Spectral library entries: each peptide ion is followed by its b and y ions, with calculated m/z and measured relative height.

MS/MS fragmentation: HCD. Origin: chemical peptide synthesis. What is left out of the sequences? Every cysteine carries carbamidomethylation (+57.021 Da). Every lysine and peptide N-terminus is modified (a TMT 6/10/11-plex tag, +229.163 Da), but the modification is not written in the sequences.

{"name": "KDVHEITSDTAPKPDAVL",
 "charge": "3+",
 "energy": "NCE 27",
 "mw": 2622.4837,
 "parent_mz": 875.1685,
 "ions": [[231.170,4,"y2"],[351.731,23,"b2^2+"],[469.795,29,"b4^2+"],[484.803,6,"y7^2+"],[514.287,8,"y5"],[520.321,12,"y8^2+"],[534.316,94,"b5^2+"],[587.428,4,"b1"],[590.858,79,"b6^2+"],[641.382,31,"b7^2+"],[684.898,12,"b8^2+"],[702.455,21,"b2"],[742.411,69,"b9^2+"],[792.935,42,"b10^2+"],[801.523,4,"b3"],[828.454,100,"b11^2+"],[843.462,23,"y14^2+"],[871.545,6,"y6"],[968.598,88,"y7"],[1039.635,15,"y8"],[1055.609,19,"b13^2+"],[1140.683,15,"y9"],[1255.710,10,"y10"],[1342.742,8,"y11"],[1443.789,15,"y12"]]}

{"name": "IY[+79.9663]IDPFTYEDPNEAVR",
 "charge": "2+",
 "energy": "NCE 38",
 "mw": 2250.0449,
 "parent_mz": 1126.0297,
 "ions": [[175.119,11,"y1"],[274.187,1,"y2"],[343.254,17,"b1"],[345.224,8,"y3"],[474.267,2,"y4"],[586.284,14,"b2"],[685.363,100,"y6"],[699.368,6,"b3"],[800.390,3,"y7"],[814.395,43,"b4"],[929.432,1,"y8"],[1058.516,2,"b6"],[1092.496,2,"y9"],[1193.543,2,"y10"],[1437.664,19,"y12"],[1566.697,4,"b10"]]}

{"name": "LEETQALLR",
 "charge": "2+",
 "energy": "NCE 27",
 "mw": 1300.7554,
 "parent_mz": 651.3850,
 "ions": [[175.119,100,"y1"],[343.254,46,"b1"],[401.287,7,"y3"],[472.297,37,"b2"],[600.383,8,"y5"],[601.339,40,"b3"],[701.430,42,"y6"],[702.387,17,"b4"],[830.473,72,"y7"],[901.483,90,"b6"],[959.516,73,"y8"],[1014.567,79,"b7"],[1127.651,67,"b8"]]}

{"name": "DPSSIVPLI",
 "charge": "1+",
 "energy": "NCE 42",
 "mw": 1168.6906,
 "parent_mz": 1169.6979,
 "ions": [[245.186,3,"y2"],[342.239,3,"y3"],[345.197,100,"b1"],[442.250,7,"b2"],[529.282,22,"b3"],[616.314,76,"b4"],[729.398,13,"b5"],[828.466,3,"b6"]]}

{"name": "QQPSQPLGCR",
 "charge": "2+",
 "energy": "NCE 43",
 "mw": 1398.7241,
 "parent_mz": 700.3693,
 "ions": [[175.119,39,"y1"],[335.150,5,"y2"],[358.229,100,"b1"],[392.171,11,"y3"],[486.287,73,"b2"],[505.255,4,"y4"],[583.340,3,"b3"],[602.308,29,"y5"],[670.372,16,"b4"],[730.366,3,"y6"],[798.431,27,"b5"],[817.398,7,"y7"],[914.451,33,"y8"],[1008.568,2,"b7"],[1042.510,6,"y9"],[1065.589,1,"b8"],[1225.620,4,"b9"]]}

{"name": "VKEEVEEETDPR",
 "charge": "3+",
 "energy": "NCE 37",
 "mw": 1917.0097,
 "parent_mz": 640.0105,
 "ions": [[175.119,15,"y1"],[272.172,100,"y2"],[329.239,2,"b1"],[343.752,1,"b2^2+"],[408.273,3,"b3^2+"],[472.794,11,"b4^2+"],[522.329,5,"b5^2+"],[586.850,12,"b6^2+"],[651.371,12,"b7^2+"],[715.893,11,"b8^2+"],[766.416,3,"b9^2+"],[823.930,38,"b10^2+"],[944.582,2,"b4"],[1043.650,1,"b5"],[1172.693,1,"b6"]]}

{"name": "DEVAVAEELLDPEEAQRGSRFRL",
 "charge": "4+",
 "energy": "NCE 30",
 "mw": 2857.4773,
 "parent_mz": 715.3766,
 "ions": [[345.197,4,"b1"],[364.212,4,"y9^3+"],[407.227,5,"y10^3+"],[474.240,4,"b2"],[482.592,85,"y12^3+"],[520.934,5,"y13^3+"],[558.629,5,"y14^3+"],[573.308,13,"b3"],[596.323,6,"y15^3+"],[644.345,57,"b4"],[682.352,8,"y17^3+"],[706.031,12,"y18^3+"],[723.384,100,"y12^2+"],[743.414,49,"b5"],[780.898,33,"y13^2+"],[814.451,26,"b6"],[837.440,36,"y14^2+"],[893.982,18,"y15^2+"],[943.493,13,"b7"],[958.503,13,"y16^2+"],[1023.024,13,"y17^2+"],[1058.543,10,"y18^2+"],[1072.536,17,"b8"],[1185.620,5,"b9"],[1413.731,8,"b11"]]}

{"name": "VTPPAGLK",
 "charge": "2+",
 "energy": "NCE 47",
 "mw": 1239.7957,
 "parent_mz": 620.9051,
 "ions": [[329.239,100,"b1"],[357.739,5,"y5^2+"],[376.276,55,"y1"],[406.266,4,"y6^2+"],[430.286,40,"b2"],[489.360,14,"y2"],[527.339,2,"b3"],[546.381,41,"y3"],[617.418,25,"y4"],[695.429,2,"b5"],[714.471,43,"y5"],[752.450,1,"b6"],[811.524,29,"y6"],[912.572,2,"y7"]]}

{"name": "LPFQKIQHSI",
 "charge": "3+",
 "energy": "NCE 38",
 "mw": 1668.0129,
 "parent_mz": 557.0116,
 "ions": [[110.071,73,"imm H"],[132.102,7,"y1"],[219.134,13,"y2"],[343.254,73,"b1"],[356.193,20,"y3"],[440.307,3,"b2"],[536.850,97,"b5^2+"],[587.375,13,"b3"],[593.392,73,"b6^2+"],[657.421,100,"b7^2+"],[663.890,7,"y9^2+"],[725.950,7,"b8^2+"]]}

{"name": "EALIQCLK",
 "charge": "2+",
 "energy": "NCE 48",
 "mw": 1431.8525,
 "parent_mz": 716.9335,
 "ions": [[359.213,84,"b1"],[376.276,39,"y1"],[430.250,100,"b2"],[489.360,13,"y2"],[543.334,65,"b3"],[649.390,10,"y3"],[656.418,19,"b4"],[777.449,7,"y4"],[784.477,10,"b5"],[890.533,2,"y5"]]}